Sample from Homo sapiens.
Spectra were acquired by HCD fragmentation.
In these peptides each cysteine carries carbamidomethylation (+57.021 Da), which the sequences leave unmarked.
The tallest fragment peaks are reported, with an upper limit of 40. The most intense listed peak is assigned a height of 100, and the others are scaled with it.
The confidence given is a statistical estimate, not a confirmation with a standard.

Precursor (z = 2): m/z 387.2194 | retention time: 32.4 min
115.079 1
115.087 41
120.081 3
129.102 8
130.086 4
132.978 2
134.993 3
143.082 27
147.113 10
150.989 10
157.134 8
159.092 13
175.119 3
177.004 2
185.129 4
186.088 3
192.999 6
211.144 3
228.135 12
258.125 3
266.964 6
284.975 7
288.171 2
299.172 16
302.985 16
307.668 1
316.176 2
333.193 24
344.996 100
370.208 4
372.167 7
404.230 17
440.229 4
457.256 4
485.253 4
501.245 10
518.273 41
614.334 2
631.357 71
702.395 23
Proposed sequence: AALNAWK
Estimated confidence: 0.99
Modified residues: none
Elemental formula: C36H56N10O9
Monoisotopic mass: 772.4232 Da
Precursor mass error: +1.4 ppm
Intensity explained: 67%
Bond coverage: 6 of 6
Protein match: Grancalcin (GCA, P28676)
Location: 119-125
Species: Homo sapiens
Precursor neutral mass: 772.424 Da
Residues the ladder does not order: none
Fragment assignments: 147.113 -> y1; 333.193 -> y2; 404.230 -> y3; 518.273 -> y4; 631.357 -> y5; 702.395 -> y6; 143.082 -> b2; 370.208 -> b4; 129.102 -> y1-H2O; 130.086 -> y1-NH3; 501.245 -> y4-NH3; 614.334 -> y5-NH3; 307.668 -> y5-NH3²⁺; 115.087 -> a2; 157.134 -> internal AL-CO; 185.129 -> internal AL; 186.088 -> internal NA; 228.135 -> internal LN; 258.125 -> internal AW; 299.172 -> internal ALN; 372.167 -> internal NAW; 485.253 -> internal LNAW; 159.092 -> imm(W)